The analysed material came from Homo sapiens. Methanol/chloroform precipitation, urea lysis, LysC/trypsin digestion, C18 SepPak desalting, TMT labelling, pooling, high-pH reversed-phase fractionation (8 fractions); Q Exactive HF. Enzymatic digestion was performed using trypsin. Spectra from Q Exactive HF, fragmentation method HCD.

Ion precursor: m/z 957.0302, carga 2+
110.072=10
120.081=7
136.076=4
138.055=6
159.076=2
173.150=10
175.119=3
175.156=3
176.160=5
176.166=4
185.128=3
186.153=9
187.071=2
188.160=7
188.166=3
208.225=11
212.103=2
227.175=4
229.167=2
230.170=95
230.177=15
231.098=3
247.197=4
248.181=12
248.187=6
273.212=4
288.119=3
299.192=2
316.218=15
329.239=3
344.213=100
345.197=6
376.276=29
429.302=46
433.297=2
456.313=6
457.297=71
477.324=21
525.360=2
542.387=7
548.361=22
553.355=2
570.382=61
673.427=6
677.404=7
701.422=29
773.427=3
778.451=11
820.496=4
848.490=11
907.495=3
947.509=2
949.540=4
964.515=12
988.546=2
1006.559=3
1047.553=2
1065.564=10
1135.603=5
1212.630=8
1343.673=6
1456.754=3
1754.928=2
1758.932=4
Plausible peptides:
1. (+229.16)-NILMFTGETEATK(+229.16) | confident, 99%
Mods: a TMT 6/10/11-plex tag on the N-terminus and a TMT 6/10/11-plex tag on K13
Calculated monoisotopic mass: 1912.0381 Da
Error: +4.0 ppm
Explained intensity: 80%
Bonds covered: 12 of 12
Taxon: Homo sapiens
Observed mass: 1912.046 Da
Matched peaks: 120.081 = imm F, 159.076 = internal TG, 187.071 = internal GE, 227.175 = internal IL, 230.170 = intact tag, 231.098 = internal ET, 288.119 = internal TGE, 316.218 = a1, 344.213 = b1, 376.276 = y1, 429.302 = a2, 457.297 = b2, 477.324 = y2, 542.387 = a3, 548.361 = y3, 553.355 = b3-NH3, 570.382 = b3, 673.427 = a4, 677.404 = y4, 701.422 = b4, 778.451 = y5, 820.496 = a5, 848.490 = b5, 907.495 = y6, 949.540 = b6, 964.515 = y7, 988.546 = b7-H2O, 1006.559 = b7, 1047.553 = y8-H2O, 1065.564 = y8, 1135.603 = b8, 1212.630 = y9, 1343.673 = y10, 1456.754 = y11